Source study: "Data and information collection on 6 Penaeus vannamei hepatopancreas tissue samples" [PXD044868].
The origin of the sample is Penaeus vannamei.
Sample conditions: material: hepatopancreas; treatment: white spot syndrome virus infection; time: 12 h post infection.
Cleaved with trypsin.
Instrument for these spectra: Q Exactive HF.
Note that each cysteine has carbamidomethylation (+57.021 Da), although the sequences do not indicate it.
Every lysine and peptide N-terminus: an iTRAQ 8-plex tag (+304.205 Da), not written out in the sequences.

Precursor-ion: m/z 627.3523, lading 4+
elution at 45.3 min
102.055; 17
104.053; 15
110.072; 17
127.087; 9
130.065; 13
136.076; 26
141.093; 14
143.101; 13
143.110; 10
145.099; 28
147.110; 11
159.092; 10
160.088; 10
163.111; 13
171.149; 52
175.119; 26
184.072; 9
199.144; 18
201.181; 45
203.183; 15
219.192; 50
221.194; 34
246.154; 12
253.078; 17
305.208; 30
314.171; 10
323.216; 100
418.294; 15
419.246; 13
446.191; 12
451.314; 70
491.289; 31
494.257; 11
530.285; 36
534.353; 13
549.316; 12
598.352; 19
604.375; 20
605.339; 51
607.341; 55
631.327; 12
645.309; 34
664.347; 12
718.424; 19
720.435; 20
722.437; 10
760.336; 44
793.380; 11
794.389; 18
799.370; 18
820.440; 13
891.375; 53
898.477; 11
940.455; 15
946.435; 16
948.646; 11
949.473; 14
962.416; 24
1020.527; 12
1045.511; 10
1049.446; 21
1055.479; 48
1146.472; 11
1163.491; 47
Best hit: WLSEEALKDDIM[Oxidation]K
Probability: 0.90
Other candidates: none
Modified residues: oxidation on M12; Elemental formula: C91[13C]21H184N25[15N]3O33S; Calculated mass: 2505.3917 Da; Matched intensity: 19%; Order not shown by the fragments: S3-E4, L7-D10
What each peak is: 451.314 [y1], 491.289 [b1], 305.208 [intact tag], 604.375 [b2], 598.352 [y2], 102.055 [immonium E], 104.053 [immonium M], 949.473 [b5], 820.440 [b4], 534.353 [y2-CH4SO], 1020.527 [b6], 898.477 [b10²⁺], 159.092 [immonium W]